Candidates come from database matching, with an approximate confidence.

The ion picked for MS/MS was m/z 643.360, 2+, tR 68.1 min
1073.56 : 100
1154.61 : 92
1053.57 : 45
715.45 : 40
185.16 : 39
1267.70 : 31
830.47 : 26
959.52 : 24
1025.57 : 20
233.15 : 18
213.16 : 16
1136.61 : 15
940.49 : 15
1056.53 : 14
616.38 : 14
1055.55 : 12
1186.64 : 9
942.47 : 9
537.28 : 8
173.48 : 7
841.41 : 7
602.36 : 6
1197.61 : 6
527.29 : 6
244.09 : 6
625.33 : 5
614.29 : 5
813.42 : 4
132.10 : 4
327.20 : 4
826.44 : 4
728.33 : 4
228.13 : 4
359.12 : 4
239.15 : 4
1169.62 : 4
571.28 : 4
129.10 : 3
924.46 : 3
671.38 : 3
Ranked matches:
#1 VLNEDVRNLTL (almost certain)
Modified residues: none; Monoisotopic mass: 1284.7038 Da; Explained intensity: 85%; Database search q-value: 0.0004; Taxon: Homo sapiens
Annotated peaks:
1073.56 : 100 <y9>
1154.61 : 92 <b10>
1053.57 : 45 <b9>
715.45 : 40 <y6>
185.16 : 39 <a2>
1267.70 : 31 <?>
830.47 : 26 <y7>
959.52 : 24 <y8>
1025.57 : 20 <a9>
233.15 : 18 <y2>
213.16 : 16 <b2>
1136.61 : 15 <b10-H2O>
940.49 : 15 <b8>
1056.53 : 14 <y9-NH3>
616.38 : 14 <y5>
1055.55 : 12 <y9-H2O>
1186.64 : 9 <y10>
942.47 : 9 <?>
537.28 : 8 <y9^2>
173.48 : 7 <?>
841.41 : 7 <?>
602.36 : 6 <?>
1197.61 : 6 <?>
527.29 : 6 <b9^2>
244.09 : 6 <NE internal>
625.33 : 5 <?>
614.29 : 5 <?>
813.42 : 4 <?>
132.10 : 4 <y1>
327.20 : 4 <b3>
826.44 : 4 <b7>
728.33 : 4 <?>
228.13 : 4 <LN internal>
359.12 : 4 <NED internal>
239.15 : 4 <?>
1169.62 : 4 <y10-NH3>
571.28 : 4 <b5>
129.10 : 3 <?>
924.46 : 3 <?>
671.38 : 3 <?>

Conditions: Taxonomy: Homo sapiens. Recorded for this sample: run type: fraction series; strain: SK-N-MC expressing HLA-A*02:01; material: cells; health: Ewing sarcoma; treatment: untreated; extract: HLA class I peptides (bb7.2 immunoprecipitation); fraction: 2. Protease: none. Note that the instrument was Orbitrap Fusion.